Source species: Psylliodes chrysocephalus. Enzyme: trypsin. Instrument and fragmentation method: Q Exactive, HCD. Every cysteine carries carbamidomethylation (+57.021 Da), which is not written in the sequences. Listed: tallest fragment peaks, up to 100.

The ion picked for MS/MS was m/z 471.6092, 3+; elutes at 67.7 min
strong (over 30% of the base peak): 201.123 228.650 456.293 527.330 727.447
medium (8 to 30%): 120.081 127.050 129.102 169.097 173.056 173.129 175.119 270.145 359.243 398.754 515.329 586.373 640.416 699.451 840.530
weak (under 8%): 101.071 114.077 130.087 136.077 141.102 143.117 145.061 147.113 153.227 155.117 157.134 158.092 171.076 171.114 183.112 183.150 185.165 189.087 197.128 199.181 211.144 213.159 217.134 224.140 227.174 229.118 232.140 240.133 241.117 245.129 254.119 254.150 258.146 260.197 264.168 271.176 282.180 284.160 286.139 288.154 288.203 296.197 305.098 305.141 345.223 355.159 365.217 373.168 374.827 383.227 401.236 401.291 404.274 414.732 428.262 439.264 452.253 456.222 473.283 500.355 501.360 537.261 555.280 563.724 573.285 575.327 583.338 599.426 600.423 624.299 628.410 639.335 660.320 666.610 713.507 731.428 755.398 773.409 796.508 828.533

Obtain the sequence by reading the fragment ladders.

At charge 3+, a precursor m/z of 471.6092 gives a neutral mass of 1411.806 Da.

y series from the C-terminal end, starting value H2O + H+ (19.018):
y1 175.119: +156.101 = R
y2 288.203: +113.084 = L/I
y3 359.243: +71.040 = A
y4 456.293: +97.050 = P
y5 527.330: +71.037 = A
y6 640.416: +113.086 = L/I
y7 727.447: +87.031 = S
y8 840.530: +113.083 = L/I
Subtract the last y ion from the whole peptide (MH+): 572.28 = a stretch that the mass alone does not identify

b series, N-terminal end first, starting from the mass of a proton (1.007):
b2 173.056: +172.049 = a gap, perhaps D + G
b3 286.139: +113.083 = L/I
b4 373.168: +87.029 = S
b6 573.285: +200.117 = a gap, perhaps L/I + S, or T + V
b8 773.409: +200.124 = a gap, perhaps L/I + S, or T + V

The steps fix <gap 172.049>LS<gap 200.117>LSLAPALR, where a mass stands for residues that they leave open. Any L could be I.

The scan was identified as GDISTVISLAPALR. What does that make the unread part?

172.049 = GD (calculated 172.048)
200.117 = TV (calculated 200.116)
The whole peptide comes to 1411.803 Da, against 1411.806 measured.

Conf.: 0.99
Fragment annotation: 175.119 = y1 | 288.203 = y2 | 359.243 = y3 | 456.293 = y4 | 228.650 = y4 2+ | 527.330 = y5 | 264.168 = y5 2+ | 640.416 = y6 | 727.447 = y7 | 840.530 = y8 | 173.056 = b2 | 286.139 = b3 | 373.168 = b4 | 573.285 = b6 | 773.409 = b8 | 158.092 = y1-NH3 | 271.176 = y2-NH3 | 439.264 = y4-NH3 | 355.159 = b4-H2O | 555.280 = b6-H2O | 755.398 = b8-H2O | 145.061 = a2 | 258.146 = a3 | 141.102 = AP-CO internal | 169.097 = AP internal | 171.076 = ST-H2O internal | 173.129 = IS-CO internal | 183.112 = IS-H2O internal | 185.165 = VI-CO internal | 189.087 = ST internal | 201.123 = IS internal | 213.159 = VI internal | 229.118 = DI internal | 240.133 = APA internal | 270.145 = STV-H2O internal | 282.180 = LAP internal | 288.154 = STV internal